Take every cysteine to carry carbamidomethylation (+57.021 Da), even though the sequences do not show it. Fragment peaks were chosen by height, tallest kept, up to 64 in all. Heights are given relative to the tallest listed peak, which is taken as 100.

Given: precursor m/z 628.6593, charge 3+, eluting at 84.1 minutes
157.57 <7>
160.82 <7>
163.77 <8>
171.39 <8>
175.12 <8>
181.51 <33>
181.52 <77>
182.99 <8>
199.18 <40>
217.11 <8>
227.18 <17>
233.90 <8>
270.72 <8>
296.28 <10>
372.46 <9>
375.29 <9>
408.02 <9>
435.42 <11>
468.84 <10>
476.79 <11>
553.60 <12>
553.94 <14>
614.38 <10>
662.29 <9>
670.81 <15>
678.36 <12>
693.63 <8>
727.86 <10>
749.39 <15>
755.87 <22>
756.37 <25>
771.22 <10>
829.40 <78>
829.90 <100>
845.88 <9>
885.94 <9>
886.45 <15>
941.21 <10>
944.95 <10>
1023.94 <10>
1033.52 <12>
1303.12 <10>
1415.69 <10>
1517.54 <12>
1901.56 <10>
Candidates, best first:
#1 LLFGLCFFHAFVQER (near certain)
Molecular formula: C91H130N22O20S
Precursor mass error: +0.4 ppm
Intensity explained: 48%
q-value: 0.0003
Protein: Dynein axonemal heavy chain 7 (CHLRE_05g244250v5, A0A2K3DSC5)
Location: 3854-3868
Observed mass: 1882.956 Da
Peak labels: {"175.12": "y1 +R", "678.36": "y5", "749.39": "y6 +A", "886.45": "y7 +H", "1033.52": "y8 +F", "670.81": "y10^2 +CF", "755.87": "y12^2 +GL", "829.40": "y13^2 +F", "885.94": "y14^2 +L", "227.18": "b2 +LL", "199.18": "a2", "756.37": "y12^2 iso1", "829.90": "y13^2 iso1"}

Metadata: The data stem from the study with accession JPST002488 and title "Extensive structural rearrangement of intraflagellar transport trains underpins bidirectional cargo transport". Taxon: Chlamydomonas reinhardtii. Deciliated cilia cross-linked in situ with 1 mM DSSO, acetone precipitated, reduced, alkylated, digested with trypsin/LysC, C18 desalted, fractionated by Superdex 30 size exclusion chromatography; Orbitrap Eclipse LC-MS with FAIMS at several compensation voltages. Recorded for this sample: strain: CC-4422 (dhc1b-3, mt+); genotype: dhc1b-3 temperature-sensitive dynein-2 heavy chain mutant; material: cilia; treatment: 34 °C for 10 hours, in situ DSSO cross-linking; medium: Tris-acetate-phosphate (TAP); extract: DSSO cross-linked peptides, size exclusion chromatography fraction; fraction: SEC C4. Proteins were proteolysed with trypsin. Mass spectrometer used: Orbitrap Eclipse.